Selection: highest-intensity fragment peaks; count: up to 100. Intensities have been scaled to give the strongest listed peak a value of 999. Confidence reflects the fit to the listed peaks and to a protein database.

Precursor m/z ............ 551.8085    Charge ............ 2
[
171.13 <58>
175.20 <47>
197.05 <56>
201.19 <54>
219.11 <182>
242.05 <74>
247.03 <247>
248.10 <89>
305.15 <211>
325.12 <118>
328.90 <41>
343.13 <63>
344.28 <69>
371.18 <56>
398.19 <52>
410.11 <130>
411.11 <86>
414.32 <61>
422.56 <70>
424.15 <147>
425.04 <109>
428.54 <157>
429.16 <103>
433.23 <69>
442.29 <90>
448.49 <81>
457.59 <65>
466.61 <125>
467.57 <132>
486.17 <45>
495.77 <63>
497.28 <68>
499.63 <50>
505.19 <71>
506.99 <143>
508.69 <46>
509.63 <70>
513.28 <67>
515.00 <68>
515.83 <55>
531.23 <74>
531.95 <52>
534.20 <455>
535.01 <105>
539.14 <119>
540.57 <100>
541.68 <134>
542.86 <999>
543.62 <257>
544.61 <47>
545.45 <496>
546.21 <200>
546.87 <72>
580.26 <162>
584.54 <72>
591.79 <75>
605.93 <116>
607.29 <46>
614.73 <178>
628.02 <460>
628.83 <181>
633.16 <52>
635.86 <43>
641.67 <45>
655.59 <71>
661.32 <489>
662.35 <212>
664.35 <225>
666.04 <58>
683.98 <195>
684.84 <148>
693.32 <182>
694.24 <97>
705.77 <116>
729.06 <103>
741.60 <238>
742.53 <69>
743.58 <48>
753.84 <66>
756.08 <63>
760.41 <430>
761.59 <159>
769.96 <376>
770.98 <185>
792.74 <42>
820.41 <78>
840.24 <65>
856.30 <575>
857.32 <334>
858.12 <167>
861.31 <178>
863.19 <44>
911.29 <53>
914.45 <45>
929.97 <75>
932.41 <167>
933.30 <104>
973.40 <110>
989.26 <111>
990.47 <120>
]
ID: IGATVDLQSAK
Chance of being right: 99%
Elemental formula: C47H83N13O17; Share of listed intensity explained: 27%; Cleavages seen: 6 of 10; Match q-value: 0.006
Peak identities:
171.13 → b2
242.05 → b3
305.15 → y3
325.12 → b4-H2O
343.13 → b4
424.15 → b5-H2O
433.23 → y4
442.29 → b5
539.14 → b6-H2O
542.86 → prec-H2O²⁺
661.32 → y6
662.35 → y6 M+1
760.41 → y7
761.59 → y7 M+1
861.31 → y8
914.45 → y9-H2O
932.41 → y9
933.30 → y9 M+1

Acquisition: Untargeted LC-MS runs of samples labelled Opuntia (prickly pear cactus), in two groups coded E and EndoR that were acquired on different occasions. Cleaved with trypsin. These are CID spectra. MS2 resolution: low (0.5 m/z tolerance).